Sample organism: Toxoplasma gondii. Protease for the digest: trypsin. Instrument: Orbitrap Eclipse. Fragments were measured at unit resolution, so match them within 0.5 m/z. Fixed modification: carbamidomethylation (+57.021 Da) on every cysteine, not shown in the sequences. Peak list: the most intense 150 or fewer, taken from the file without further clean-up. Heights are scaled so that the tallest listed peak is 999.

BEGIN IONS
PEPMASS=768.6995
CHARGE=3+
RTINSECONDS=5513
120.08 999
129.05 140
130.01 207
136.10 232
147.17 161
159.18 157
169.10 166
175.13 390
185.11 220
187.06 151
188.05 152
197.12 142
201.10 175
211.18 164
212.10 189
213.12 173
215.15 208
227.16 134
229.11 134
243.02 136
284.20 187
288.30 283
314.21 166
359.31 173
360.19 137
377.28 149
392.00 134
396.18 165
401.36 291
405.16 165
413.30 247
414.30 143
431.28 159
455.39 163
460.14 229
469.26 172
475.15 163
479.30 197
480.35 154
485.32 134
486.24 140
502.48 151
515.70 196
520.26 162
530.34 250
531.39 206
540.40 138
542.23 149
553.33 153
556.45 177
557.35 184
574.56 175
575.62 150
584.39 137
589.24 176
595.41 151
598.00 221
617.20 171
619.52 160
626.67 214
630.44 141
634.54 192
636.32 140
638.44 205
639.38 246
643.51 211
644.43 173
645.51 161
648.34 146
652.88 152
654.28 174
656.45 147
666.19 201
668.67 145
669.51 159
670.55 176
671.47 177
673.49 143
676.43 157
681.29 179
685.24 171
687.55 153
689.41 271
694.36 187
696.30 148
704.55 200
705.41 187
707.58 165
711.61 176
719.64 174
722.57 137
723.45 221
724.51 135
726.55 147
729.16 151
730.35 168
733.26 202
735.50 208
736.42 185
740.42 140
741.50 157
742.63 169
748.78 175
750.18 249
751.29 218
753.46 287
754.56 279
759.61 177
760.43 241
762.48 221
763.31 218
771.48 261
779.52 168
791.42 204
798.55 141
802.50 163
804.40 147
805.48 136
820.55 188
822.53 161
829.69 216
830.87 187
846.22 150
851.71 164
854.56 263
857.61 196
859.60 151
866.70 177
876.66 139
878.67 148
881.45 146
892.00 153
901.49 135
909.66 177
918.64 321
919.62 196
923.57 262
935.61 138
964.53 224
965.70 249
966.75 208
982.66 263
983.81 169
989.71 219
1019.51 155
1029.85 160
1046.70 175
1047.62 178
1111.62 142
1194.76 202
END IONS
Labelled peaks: 120.08 -> immonium F | 175.13 -> y1 | 918.64 -> y7 | 401.36 -> y3 | 753.46 -> b7 or y6-H2O | 288.30 -> y2 | 771.48 -> y6 | 530.34 -> y4 | 964.53 -> b9 | 643.51 -> y5 | 666.19 -> b6 | 919.62 -> y7 isotope | 556.45 -> b10^2 | 1046.70 -> y8 | 405.16 -> b4 | 159.18 -> b2 | 1111.62 -> b10
Match: TGVM(ox)CTSPNFFQM(ox)QLELLR, very strong, 99%
Molecular formula: C99H158N26O31S3 | Calculated monoisotopic mass: 2303.0748 Da | Mass error: +0.8 ppm | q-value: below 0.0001